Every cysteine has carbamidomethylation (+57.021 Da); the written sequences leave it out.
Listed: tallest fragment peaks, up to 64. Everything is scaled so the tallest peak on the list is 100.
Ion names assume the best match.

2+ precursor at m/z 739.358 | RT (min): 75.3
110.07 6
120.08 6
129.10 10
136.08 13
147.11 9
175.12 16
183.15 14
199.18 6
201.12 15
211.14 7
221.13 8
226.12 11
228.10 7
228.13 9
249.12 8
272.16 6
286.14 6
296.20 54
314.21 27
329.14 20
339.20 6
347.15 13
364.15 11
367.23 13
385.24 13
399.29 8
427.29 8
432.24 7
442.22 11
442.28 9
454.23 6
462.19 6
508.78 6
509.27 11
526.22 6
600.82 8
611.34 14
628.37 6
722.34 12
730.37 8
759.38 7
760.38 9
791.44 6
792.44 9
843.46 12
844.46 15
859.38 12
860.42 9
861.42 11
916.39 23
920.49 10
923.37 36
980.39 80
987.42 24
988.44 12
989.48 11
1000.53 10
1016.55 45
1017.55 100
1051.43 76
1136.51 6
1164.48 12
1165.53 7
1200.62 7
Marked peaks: y1 = 175.12, y7 = 923.37, y7++ = 462.19, y8 = 980.39, y9 = 1051.43, y9++ = 526.22, b2 = 201.12, b3 = 314.21, b4 = 427.29, y7-CH4SO = 859.38, y8-CH4SO = 916.39, y9-CH4SO = 987.42, b3-H2O = 296.20, int. AGP = 226.12, int. IAGP = 339.20, int. SLIA = 385.24
Putative peptide: LSLIAGPCQM(+15.99)ESR
Assignment confidence: near certain
Modified residues: oxidation on M10 | Chemical formula: C60H104N18O21S2 | Explained intensity: 42% | Bond coverage: 6 of 12 | Neutral mass: 1476.701 Da | Residues whose order the peaks leave open: L1-S2, P7-S12

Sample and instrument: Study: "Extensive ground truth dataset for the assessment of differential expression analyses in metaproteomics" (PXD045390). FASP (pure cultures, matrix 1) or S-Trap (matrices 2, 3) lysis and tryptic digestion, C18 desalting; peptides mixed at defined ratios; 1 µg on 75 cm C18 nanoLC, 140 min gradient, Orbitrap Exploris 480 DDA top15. Digestion protease: trypsin. MS instrument: Orbitrap Exploris 480 | fragmentation: HCD.